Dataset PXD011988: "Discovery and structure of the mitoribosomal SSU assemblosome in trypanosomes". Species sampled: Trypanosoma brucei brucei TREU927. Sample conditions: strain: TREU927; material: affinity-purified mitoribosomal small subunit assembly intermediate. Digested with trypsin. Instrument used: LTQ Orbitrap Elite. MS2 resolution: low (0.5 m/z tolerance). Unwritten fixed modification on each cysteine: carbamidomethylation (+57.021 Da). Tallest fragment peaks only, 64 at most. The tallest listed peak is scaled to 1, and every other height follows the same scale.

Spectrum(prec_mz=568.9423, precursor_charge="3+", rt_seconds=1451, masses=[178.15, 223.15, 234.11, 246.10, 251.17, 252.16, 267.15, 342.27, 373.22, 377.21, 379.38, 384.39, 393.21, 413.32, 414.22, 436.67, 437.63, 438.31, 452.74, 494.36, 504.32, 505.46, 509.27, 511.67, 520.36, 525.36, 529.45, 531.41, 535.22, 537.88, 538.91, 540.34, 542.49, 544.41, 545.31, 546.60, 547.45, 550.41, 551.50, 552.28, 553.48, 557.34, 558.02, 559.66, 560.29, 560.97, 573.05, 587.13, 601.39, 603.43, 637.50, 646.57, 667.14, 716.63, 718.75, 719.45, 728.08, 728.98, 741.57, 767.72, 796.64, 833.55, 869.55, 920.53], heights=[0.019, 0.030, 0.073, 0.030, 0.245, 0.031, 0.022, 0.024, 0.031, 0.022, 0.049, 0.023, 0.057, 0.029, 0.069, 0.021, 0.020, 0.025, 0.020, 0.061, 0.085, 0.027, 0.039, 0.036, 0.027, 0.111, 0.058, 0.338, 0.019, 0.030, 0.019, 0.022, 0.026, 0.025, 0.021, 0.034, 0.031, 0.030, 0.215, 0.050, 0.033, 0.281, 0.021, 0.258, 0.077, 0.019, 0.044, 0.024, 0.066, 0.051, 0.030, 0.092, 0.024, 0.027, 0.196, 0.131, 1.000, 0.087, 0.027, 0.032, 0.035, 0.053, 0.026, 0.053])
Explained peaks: 251.17 -> b2 | 373.22 -> y3 | 414.22 -> b3 | 494.36 -> b8++ | 504.32 -> y4 | 505.46 -> y4 iso1 | 525.36 -> y13-H2O+++ | 529.45 -> y9++ | 531.41 -> y13+++ | 551.50 -> b9++ | 601.39 -> b10++ | 603.43 -> y5 | 646.57 -> y11++ | 728.08 -> y12++ | 833.55 -> y7 | 920.53 -> y8
Likeliest peptide: LHYFSHSDDVMVVR, firm
PTMs: none | Precursor error: -2.3 ppm | Matched intensity: 53% | Bond coverage: 10 of 13 | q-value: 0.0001 | Protein: Cytochrome c oxidase assembly protein (Tb03.30P12.660, Q57ZC2) | Location: 89-102 | Order not fixed by the main ion series: F4-S5, V12-R14